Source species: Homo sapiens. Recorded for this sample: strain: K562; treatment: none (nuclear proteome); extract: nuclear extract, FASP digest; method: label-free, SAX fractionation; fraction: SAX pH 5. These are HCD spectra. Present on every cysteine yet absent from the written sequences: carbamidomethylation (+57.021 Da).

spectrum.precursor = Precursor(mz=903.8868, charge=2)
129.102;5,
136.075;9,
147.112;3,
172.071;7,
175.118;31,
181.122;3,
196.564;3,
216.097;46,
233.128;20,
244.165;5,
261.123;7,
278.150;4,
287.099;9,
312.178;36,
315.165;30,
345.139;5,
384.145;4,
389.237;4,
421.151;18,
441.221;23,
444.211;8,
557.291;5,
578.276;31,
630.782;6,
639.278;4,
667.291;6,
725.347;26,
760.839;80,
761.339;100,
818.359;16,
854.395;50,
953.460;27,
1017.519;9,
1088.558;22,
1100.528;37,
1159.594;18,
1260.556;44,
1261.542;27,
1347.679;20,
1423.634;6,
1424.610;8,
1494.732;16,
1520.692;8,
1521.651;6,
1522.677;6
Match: GNDPYCFVEFHEHR
How sure: 0.99
PTMs: only the fixed ones; Share of listed intensity explained: 70%; Source protein: Cytotoxic granule associated RNA binding protein TIA1 (TIA1, P31483); Position in protein: 44-57; Protein's organism: Homo sapiens; Neutral mass: 1805.759 Da
What each peak is: Y immonium 136.075, b2 172.071, y1 175.118, int(PY-CO) 233.128, int(PY) 261.123, b3 287.099, y2 312.178, b4 384.145, int(PYC) 421.151, y3 441.221, y4 578.276, y9²⁺ 630.782, int(PYCFV) 667.291, y5 725.347, y11²⁺ 760.839, y11²⁺ iso1 761.339, y12²⁺ 818.359, y6 854.395, y7 953.460, y8 1100.528, y9 1260.556, y10 1423.634, y11 1520.692